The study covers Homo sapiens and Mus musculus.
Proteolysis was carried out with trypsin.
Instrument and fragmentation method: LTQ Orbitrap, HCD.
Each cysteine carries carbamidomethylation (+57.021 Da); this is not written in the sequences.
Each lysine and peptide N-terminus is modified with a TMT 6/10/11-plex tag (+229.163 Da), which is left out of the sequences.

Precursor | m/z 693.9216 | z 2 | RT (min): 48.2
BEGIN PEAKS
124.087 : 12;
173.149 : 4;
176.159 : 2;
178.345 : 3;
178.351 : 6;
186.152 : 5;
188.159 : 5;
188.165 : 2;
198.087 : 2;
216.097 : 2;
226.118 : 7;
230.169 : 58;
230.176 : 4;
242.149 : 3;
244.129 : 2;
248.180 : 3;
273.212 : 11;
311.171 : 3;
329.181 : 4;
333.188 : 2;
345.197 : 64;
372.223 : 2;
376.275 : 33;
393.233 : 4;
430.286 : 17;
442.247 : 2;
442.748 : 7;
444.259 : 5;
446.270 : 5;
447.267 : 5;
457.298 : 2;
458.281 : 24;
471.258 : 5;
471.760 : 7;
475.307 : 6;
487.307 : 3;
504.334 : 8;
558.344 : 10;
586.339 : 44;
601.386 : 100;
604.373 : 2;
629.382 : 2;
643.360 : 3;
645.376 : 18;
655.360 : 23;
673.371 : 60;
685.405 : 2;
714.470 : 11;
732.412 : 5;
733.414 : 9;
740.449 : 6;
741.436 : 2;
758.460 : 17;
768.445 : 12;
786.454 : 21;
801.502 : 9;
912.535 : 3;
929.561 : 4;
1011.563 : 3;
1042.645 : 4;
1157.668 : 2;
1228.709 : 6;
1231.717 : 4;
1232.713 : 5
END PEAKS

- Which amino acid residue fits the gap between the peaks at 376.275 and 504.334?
  Observed 128.059, residue mass 128.059, matched to glutamine (Q).

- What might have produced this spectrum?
  DIQSLPQK
Probability: 99%
Not ruled out: n/a

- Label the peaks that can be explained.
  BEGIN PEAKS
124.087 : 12 [unknown];
173.149 : 4 [unknown];
176.159 : 2 [unknown];
178.345 : 3 [unknown];
178.351 : 6 [unknown];
186.152 : 5 [unknown];
188.159 : 5 [unknown];
188.165 : 2 [unknown];
198.087 : 2 [QS-H2O internal];
216.097 : 2 [QS internal];
226.118 : 7 [PQ internal];
230.169 : 58 [tag ion];
230.176 : 4 [unknown];
242.149 : 3 [IQ internal];
244.129 : 2 [unknown];
248.180 : 3 [unknown];
273.212 : 11 [unknown];
311.171 : 3 [IQS-H2O internal];
329.181 : 4 [IQS internal];
333.188 : 2 [unknown];
345.197 : 64 [b1];
372.223 : 2 [unknown];
376.275 : 33 [y1];
393.233 : 4 [unknown];
430.286 : 17 [a2];
442.247 : 2 [unknown];
442.748 : 7 [unknown];
444.259 : 5 [unknown];
446.270 : 5 [unknown];
447.267 : 5 [unknown];
457.298 : 2 [unknown];
458.281 : 24 [b2];
471.258 : 5 [unknown];
471.760 : 7 [unknown];
475.307 : 6 [unknown];
487.307 : 3 [y2-NH3];
504.334 : 8 [y2];
558.344 : 10 [a3];
586.339 : 44 [b3];
601.386 : 100 [y3];
604.373 : 2 [unknown];
629.382 : 2 [unknown];
643.360 : 3 [unknown];
645.376 : 18 [a4];
655.360 : 23 [b4-H2O];
673.371 : 60 [b4];
685.405 : 2 [precursor-NH3++];
714.470 : 11 [y4];
732.412 : 5 [unknown];
733.414 : 9 [unknown];
740.449 : 6 [unknown];
741.436 : 2 [unknown];
758.460 : 17 [a5];
768.445 : 12 [b5-H2O];
786.454 : 21 [b5];
801.502 : 9 [y5];
912.535 : 3 [y6-NH3];
929.561 : 4 [y6];
1011.563 : 3 [b7];
1042.645 : 4 [y7];
1157.668 : 2 [unknown];
1228.709 : 6 [unknown];
1231.717 : 4 [unknown];
1232.713 : 5 [unknown]
END PEAKS

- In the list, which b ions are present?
  b1, b2, b3, b4, b5 and b7.

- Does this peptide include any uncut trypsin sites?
  No missed sites.

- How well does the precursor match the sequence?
  The error is +0.2 ppm, given a calculated m/z of 693.9215.

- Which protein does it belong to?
  EH domain-containing protein 4 (EHD4, Q9H223, Homo sapiens), residues 284 to 291; it is shared, with other genes numbering 1.